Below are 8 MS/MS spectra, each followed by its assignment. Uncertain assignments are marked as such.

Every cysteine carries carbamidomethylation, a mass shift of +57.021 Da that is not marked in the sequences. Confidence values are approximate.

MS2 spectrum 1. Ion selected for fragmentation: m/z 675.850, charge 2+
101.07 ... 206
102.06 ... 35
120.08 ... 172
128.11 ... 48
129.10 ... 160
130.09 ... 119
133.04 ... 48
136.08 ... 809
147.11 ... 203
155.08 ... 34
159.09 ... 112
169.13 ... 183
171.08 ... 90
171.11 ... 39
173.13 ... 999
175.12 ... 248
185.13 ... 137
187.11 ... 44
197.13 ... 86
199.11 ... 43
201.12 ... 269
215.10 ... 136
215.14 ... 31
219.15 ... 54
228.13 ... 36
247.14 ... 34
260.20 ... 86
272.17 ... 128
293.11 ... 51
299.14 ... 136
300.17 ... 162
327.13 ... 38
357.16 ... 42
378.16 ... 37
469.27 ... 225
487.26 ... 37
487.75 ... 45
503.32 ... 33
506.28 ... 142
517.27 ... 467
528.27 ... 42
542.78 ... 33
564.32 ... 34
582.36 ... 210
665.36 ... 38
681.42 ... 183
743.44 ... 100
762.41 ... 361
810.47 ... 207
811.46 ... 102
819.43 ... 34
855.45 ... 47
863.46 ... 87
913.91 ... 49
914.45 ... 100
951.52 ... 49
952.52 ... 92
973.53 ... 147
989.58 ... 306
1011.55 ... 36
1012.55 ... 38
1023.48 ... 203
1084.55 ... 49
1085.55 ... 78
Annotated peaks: 185.13 y_1 +R[+10.0083], 469.27 y_4 +GVQ, 582.36 y_5 +L, 681.42 y_6 +V, 810.47 y_7 +E, 973.53 y_8 +Y, 215.10 b_2 +VD, 378.16 b_3 +Y, 187.11 a_2, 101.07 imm Q, 102.06 imm E, 136.08 imm Y
Leading candidate: VDYYEVLGVQR[+10.0083]
Estimated probability: 0.99

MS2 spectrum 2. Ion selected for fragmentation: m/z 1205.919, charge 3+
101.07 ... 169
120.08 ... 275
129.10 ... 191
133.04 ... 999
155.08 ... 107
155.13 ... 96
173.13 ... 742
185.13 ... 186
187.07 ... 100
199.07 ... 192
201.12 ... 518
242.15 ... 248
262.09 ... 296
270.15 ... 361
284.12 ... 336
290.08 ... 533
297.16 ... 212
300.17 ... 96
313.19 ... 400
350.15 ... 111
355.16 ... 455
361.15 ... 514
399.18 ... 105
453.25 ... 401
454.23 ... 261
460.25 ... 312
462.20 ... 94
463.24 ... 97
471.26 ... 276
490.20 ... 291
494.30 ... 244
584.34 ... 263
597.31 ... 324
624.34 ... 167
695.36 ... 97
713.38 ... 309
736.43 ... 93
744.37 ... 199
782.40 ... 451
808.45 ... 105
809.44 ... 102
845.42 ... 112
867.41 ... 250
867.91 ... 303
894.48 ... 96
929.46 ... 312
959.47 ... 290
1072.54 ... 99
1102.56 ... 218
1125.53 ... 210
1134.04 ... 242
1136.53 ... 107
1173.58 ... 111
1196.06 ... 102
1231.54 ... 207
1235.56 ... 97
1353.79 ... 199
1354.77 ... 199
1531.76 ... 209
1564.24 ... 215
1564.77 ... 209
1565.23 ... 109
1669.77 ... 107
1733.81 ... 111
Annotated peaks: 185.13 y_1 +R[+10.0083], 242.15 y_2 +G, 313.19 y_3 +A, 460.25 y_4 +F, 597.31 y_5 +H, 744.37 y_6 +F, 845.42 y_7 +T, 959.47 y_8 +N, 1072.54 y_9 +L, 1173.58 y_10 +T, 1733.81 y_15, 867.41 y_15^2, 201.12 b_2 +SL, 361.15 b_3 +C, 490.20 b_4 +E, 1531.76 y_13-H2O, 173.13 a_2, 462.20 a_4, 284.12 internal EPG, 355.16 internal PGEA, 454.23 internal PGEAV, 101.07 imm Q, 120.08 imm F, 133.04 imm C(cam), 867.91 y_15^2 13C
Leading candidate: SLCEPGEAVGLLAAQSIGEPSTQM[+15.9949]TLNTFHFAGR[+10.0083]
Estimated probability: 0.90

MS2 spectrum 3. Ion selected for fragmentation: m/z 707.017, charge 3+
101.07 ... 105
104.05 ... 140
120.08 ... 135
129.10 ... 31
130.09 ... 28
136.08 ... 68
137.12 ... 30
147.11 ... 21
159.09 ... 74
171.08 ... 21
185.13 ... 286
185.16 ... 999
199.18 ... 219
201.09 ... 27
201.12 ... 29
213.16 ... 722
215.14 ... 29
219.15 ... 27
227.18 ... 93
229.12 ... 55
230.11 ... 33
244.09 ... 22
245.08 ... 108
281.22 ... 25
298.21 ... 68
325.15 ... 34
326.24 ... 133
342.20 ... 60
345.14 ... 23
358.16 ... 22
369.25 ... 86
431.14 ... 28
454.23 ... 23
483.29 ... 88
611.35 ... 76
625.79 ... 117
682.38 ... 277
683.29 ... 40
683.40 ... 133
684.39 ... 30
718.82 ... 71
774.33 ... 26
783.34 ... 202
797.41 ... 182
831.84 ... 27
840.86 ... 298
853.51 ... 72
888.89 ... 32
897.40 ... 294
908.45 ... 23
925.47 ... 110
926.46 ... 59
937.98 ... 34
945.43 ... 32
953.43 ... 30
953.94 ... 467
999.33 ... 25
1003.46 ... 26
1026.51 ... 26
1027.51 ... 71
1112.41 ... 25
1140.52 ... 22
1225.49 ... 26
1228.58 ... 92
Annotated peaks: 625.79 y_11^2, 718.82 y_13^2 +AD, 783.34 y_14^2 +E, 840.86 y_15^2 +D, 897.40 y_16^2 +L, 953.94 y_17^2 +I, 213.16 b_2 +LV, 326.24 b_3 +I, 683.40 b_6 +LDE, 774.33 y_14-H2O^2, 831.84 y_15-H2O^2, 888.89 y_16-NH3^2, 945.43 y_17-NH3^2, 185.16 a_2, 185.13 internal AL, 199.18 internal IL-CO, 201.09 internal EA, 201.12 internal LD-CO, 227.18 internal IL, 229.12 internal LD, 230.11 internal TQ, 244.09 internal QD, 245.08 internal DE, 342.20 internal ILD, 345.14 internal TQD, 358.16 internal LDE, 431.14 internal DEAD, 101.07 imm Q, 104.05 imm M
Leading candidate: LVILDEADAM[+31.9898]TQDAQNALR
Estimated probability: 0.35
Other candidates: none of these, probability 0.65

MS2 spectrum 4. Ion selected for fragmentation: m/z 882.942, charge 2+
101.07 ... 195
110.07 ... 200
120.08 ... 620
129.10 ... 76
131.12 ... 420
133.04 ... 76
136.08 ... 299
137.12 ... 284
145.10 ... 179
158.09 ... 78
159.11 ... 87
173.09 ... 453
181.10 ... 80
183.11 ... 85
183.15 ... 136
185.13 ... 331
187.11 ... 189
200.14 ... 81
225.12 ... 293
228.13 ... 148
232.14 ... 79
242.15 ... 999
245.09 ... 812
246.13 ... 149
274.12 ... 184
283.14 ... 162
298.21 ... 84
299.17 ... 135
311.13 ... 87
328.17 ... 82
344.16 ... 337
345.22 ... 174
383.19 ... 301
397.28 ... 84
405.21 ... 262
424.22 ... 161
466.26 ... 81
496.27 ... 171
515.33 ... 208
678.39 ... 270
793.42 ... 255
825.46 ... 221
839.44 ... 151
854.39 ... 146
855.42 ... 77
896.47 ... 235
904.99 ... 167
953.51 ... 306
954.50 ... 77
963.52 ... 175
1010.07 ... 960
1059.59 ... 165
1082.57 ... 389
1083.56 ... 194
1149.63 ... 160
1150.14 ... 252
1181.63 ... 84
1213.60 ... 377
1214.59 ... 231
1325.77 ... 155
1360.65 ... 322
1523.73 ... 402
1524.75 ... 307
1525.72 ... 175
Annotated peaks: -
Leading candidate: no peptide assigned

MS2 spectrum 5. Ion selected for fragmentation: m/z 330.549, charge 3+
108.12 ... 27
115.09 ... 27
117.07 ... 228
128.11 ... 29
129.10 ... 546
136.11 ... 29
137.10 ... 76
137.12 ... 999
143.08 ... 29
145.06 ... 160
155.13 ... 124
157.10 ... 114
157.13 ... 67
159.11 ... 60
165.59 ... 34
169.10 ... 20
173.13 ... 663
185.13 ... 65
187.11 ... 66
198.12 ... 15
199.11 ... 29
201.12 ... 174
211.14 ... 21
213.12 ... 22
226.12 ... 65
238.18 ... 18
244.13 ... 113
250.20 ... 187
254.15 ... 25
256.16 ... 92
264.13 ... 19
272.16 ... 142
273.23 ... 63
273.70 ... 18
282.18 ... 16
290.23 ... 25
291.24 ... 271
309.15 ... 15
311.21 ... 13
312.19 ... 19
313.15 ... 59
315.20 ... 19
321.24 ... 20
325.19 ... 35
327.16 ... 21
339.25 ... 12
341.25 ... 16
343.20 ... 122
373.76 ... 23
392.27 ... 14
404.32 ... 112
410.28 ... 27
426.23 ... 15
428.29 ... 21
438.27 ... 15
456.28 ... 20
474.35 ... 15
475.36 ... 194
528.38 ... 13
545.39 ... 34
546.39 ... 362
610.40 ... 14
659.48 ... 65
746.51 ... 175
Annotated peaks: 155.13 y_1 +K[+8.0142], 291.24 y_2 +K[+8.0142], 404.32 y_3 +L, 475.36 y_4 +A, 238.18 y_4^2, 546.39 y_5 +A, 273.70 y_5^2, 659.48 y_6 +L, 746.51 y_7 +S, 373.76 y_7^2, 145.06 b_2 +SG, 244.13 b_3 +V, 137.12 y_1-H2O, 273.23 y_2-H2O, 226.12 b_3-H2O, 313.15 b_4-H2O, 426.23 b_5-H2O, 117.07 a_2, 254.15 internal SLA-H2O, 256.16 internal LAA, 272.16 internal SLA, 321.24 internal ALK[+8.0142], 343.20 internal SLAA, 392.27 internal AALK[+8.0142]
Leading candidate: SGVSLAALK[+8.0142]K[+8.0142]
Estimated probability: 0.99

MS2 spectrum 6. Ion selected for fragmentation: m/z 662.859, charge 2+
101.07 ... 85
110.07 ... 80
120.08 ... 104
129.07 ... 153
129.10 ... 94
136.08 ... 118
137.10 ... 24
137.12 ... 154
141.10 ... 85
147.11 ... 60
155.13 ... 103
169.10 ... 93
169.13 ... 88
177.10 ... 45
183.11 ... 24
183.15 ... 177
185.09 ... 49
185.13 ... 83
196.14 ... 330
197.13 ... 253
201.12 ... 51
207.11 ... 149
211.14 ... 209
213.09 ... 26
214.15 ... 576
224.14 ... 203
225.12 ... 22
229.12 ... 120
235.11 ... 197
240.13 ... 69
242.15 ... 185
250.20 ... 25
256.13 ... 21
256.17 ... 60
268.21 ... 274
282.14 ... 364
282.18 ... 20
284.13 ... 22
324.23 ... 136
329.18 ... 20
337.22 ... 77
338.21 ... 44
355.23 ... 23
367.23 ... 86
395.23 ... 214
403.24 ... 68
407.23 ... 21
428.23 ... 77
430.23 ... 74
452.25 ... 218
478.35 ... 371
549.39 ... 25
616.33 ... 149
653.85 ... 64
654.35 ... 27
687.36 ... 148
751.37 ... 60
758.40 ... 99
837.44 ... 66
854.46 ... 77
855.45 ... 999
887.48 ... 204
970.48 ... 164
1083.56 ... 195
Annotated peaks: 185.13 y_1 +R[+10.0083], 329.18 y_3 +GS, 430.23 y_4 +T, 616.33 y_6 +SV, 687.36 y_7 +A, 758.40 y_8 +A, 855.45 y_9 +P, 428.23 y_9^2, 970.48 y_10 +D, 1083.56 y_11 +L, 242.15 b_2 +QI, 355.23 b_3 +L, 837.44 y_9-H2O, 224.14 b_2-H2O, 225.12 b_2-NH3, 337.22 b_3-H2O, 338.21 b_3-NH3, 452.25 b_4-H2O, 101.07 a_1, 214.15 a_2, 653.85 prec-H2O^2, 654.35 prec-NH3^2, 141.10 internal PA-CO, 169.10 internal PA, 183.11 internal VT-H2O, 185.09 internal DP-CO, 201.12 internal VT, 213.09 internal DP, 229.12 internal LD, 240.13 internal PAA, 284.13 internal DPA
Leading candidate: QILDPAASVTGSR[+10.0083]
Estimated probability: 0.99

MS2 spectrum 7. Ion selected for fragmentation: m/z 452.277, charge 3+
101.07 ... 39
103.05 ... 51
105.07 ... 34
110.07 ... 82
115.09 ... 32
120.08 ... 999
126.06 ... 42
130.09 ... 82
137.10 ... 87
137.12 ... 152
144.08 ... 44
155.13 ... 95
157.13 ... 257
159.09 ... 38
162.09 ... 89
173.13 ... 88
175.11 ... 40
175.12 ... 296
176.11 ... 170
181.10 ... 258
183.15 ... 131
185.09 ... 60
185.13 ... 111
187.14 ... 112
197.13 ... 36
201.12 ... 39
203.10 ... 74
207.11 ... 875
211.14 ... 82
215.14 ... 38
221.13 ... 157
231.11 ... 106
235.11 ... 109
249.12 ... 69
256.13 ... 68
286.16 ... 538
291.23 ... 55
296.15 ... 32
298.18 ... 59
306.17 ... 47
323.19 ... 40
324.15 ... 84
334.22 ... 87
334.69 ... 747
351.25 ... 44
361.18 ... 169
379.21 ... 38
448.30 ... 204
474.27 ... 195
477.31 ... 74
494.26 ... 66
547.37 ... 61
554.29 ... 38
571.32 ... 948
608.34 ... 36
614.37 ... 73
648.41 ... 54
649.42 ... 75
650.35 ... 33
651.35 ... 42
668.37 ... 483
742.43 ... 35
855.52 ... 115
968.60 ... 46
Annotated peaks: 155.13 y_1 +K[+8.0142], 291.23 y_2 +K[+8.0142], 477.31 y_3 +W, 614.37 y_4 +H, 742.43 y_5 +Q, 855.52 y_6 +L, 968.60 y_7 +I, 185.13 b_2 +LA, 137.12 y_1-H2O, 157.13 a_2, 101.07 imm Q, 110.07 imm H, 159.09 imm W
Leading candidate: LATTILQHWK[+8.0142]K[+8.0142]
Estimated probability: 0.90

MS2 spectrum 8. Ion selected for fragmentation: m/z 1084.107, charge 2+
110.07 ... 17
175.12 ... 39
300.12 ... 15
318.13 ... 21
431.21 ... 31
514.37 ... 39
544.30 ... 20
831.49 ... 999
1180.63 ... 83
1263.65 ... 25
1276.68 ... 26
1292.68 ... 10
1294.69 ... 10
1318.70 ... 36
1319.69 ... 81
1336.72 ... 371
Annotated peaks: -
Leading candidate: no confident match

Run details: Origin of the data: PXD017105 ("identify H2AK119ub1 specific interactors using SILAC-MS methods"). organism=Homo sapiens. The sample: strain: HEK293T; material: nuclear extract pull-down; extract: mononucleosome pull-down, in-gel digest; bait: H2AK119ub1 mononucleosome and unmodified H2A mononucleosome mixed. The peptides result from digestion with trypsin. Run on Q Exactive, fragmented with HCD.